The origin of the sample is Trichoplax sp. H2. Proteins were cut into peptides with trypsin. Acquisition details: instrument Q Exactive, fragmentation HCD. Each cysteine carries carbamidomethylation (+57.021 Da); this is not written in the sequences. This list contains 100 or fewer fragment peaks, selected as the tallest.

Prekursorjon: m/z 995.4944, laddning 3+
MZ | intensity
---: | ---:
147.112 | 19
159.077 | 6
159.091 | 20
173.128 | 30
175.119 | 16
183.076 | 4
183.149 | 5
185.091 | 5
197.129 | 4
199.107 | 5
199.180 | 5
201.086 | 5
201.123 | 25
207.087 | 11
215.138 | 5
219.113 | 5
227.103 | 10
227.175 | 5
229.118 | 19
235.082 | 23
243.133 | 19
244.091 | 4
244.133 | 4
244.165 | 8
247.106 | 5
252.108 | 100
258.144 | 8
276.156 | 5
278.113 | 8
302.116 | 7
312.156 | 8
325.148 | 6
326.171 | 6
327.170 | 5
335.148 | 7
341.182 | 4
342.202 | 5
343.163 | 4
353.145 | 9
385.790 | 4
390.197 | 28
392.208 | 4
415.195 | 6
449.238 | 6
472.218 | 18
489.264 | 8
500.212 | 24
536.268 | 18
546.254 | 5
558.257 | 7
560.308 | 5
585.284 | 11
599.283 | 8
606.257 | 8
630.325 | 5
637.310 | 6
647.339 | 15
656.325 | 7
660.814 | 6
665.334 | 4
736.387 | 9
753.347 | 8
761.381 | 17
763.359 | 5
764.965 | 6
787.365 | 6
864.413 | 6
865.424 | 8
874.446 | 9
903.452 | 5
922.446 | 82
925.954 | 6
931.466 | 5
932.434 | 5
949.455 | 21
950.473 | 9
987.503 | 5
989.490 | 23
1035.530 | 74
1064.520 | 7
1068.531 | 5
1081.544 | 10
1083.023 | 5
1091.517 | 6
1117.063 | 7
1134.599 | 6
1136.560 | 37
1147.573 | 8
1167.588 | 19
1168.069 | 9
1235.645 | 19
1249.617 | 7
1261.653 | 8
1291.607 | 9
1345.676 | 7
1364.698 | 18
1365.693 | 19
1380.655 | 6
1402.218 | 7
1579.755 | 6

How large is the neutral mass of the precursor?
2983.461 Da, the result of (m/z minus 1.00728) times 3.

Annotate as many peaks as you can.
y1+ +K (147.112), y2+ +E (276.156), y3+ +N (390.197), y4+ +V (489.264), y5+ +A (560.308), y6+ +S (647.339), y7+ +N (761.381), y8+ +L (874.446), y9+ +D (989.490), y10+ +F (1136.560), y20++ (1083.023), b8+ (949.455), b12+ (1291.607), y2-H2O+ (258.144), b8-H2O+ (931.466), b8-NH3+ (932.434)

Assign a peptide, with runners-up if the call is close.
QYTSLLNEPSSAIEAMLFDLNSAVNEK (near certain, 99%)
Likely co-fragmented peptide: HNPEQEKEVLDWIETVIGESLSGSSAK, 3+, precursor 994.83. Ions: b2+ (252.108), y5+ (449.238), y6+ (536.268), y8+ (736.387), y9+ (865.424), y10+ (922.446), y11+ (1035.530), y12+ (1134.599), y13+ (1235.645)